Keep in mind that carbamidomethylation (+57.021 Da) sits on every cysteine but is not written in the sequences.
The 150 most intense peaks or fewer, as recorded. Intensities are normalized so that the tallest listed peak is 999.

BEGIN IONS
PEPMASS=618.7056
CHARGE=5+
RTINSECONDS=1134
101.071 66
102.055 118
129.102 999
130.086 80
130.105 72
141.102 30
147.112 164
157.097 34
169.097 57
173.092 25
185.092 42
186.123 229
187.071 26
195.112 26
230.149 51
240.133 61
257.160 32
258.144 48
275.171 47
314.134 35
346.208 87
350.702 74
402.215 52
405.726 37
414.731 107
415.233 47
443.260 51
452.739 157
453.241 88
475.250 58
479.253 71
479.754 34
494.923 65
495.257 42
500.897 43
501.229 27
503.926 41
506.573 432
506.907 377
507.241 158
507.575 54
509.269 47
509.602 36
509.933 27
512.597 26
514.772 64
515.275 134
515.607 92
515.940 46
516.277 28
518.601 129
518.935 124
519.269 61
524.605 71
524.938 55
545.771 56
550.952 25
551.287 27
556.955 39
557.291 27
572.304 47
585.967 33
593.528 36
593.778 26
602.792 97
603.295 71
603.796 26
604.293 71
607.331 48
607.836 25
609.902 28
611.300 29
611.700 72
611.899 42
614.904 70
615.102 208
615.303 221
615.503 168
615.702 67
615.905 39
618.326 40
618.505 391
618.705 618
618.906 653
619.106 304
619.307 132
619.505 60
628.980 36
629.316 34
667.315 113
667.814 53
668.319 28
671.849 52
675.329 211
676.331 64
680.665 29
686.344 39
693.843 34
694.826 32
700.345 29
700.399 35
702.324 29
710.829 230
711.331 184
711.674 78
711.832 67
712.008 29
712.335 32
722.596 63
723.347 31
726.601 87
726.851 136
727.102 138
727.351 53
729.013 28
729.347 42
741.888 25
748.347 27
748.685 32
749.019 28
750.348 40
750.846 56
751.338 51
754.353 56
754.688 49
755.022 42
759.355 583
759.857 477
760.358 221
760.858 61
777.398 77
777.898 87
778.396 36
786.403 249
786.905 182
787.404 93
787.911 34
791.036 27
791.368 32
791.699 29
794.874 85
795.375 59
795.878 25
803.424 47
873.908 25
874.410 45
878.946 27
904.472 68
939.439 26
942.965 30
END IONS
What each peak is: 129.102 = y1-H2O, 618.906 = parent(5+) 13C2, 618.705 = parent(5+) 13C, 759.355 = y14(2+), 759.857 = y14(2+) 13C, 506.573 = y14(3+), 618.505 = parent(5+), 506.907 = y14(3+) 13C, 619.106 = parent(5+) 13C3, 786.403 = b15(2+), 710.829 = y13(2+), 186.123 = b2, 615.303 = parent-NH3(5+) 13C, 760.358 = y14(2+) 13C2, 675.329 = y6, 615.102 = parent-NH3(5+), 711.331 = y13(2+) 13C, 786.905 = b15(2+) 13C, 615.503 = parent-NH3(5+) 13C2, 147.112 = y1, 507.241 = y14(3+) 13C2, 452.739 = y8(2+), 515.275 = b9(2+) 13C, 102.055 = E immonium, 667.315 = y12(2+), 414.731 = b7(2+), 602.792 = y11(2+), 787.404 = b15(2+) 13C2, 453.241 = y8(2+) 13C, 777.898 = b15-H2O(2+) 13C, 346.208 = y3, 794.874 = y15(2+), 130.086 = y1-NH3, 777.398 = b15-H2O(2+), 350.702 = b6(2+), 130.105 = y1-H2O 13C, 604.293 = y5, 524.605 = b15(3+), 479.253 = b8(2+), 603.295 = y11(2+) 13C, 614.904 = parent-H2O(5+), 904.472 = y8, 711.832 = y13(2+) 13C2, 615.702 = parent-NH3(5+) 13C3, 101.071 = Q immonium, 514.772 = b9(2+), 676.331 = y6 13C, 760.858 = y14(2+) 13C3, 795.375 = y15(2+) 13C, 475.250 = y4, 169.097 = b2-NH3, 545.771 = y10(2+), 754.353 = y22(3+), 750.846 = y14-NH3(2+), 524.938 = b15(3+) 13C, 507.575 = y14(3+) 13C3, 667.814 = y12(2+) 13C, 671.849 = b12(2+), 402.215 = y7(2+), 443.260 = b4, 230.149 = internal-TK, 754.688 = y22(3+) 13C, 258.144 = y2-NH3, 607.331 = b11(2+), 572.304 = b5, 803.424 = y7, 415.233 = b7(2+) 13C, 275.171 = y2, 874.410 = y17(2+) 13C, 185.092 = internal-PS, 755.022 = y22(3+) 13C2, 729.347 = b21(3+) 13C, 750.348 = y14-H2O(2+), 556.955 = b16(3+), 405.726 = b7-H2O(2+), 628.980 = b18(3+), 778.396 = b15-H2O(2+) 13C2, 314.134 = internal-PSE, 700.399 = b6, 479.754 = b8(2+) 13C, 157.097 = internal-PS-CO, 787.911 = b15(2+) 13C3, 629.316 = b18(3+) 13C, 585.967 = b17(3+), 257.160 = y2-H2O, 712.335 = y13(2+) 13C3, 942.965 = b18(2+), 729.013 = b21(3+), 668.319 = y12(2+) 13C2, 557.291 = b16(3+) 13C, 187.071 = internal-EG, 603.796 = y11(2+) 13C2, 795.878 = y15(2+) 13C2, 173.092 = internal-TA, 873.908 = y17(2+), 607.836 = b11(2+) 13C
Match: GKKEEKQEAGKEGTAPSENGETKAEEAQK at M+1
Est. probability: 90%
Next best: -
PTMs: none
Calculated mass: 3087.4956 Da
Explained intensity: 81%
Bond coverage: 23 of 28
Observed mass: 3088.492 Da (M+1 peak)
Order not shown by the fragments: G1-K2, K3-E4, G10-K11, G13-T14, G20-E21

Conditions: Origin (species): Homo sapiens. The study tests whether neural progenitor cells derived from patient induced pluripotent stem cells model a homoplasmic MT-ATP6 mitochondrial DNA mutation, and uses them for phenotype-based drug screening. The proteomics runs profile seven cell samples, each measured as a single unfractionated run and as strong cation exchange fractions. The proteins had been digested by trypsin. The technique used to fragment the peptides was HCD.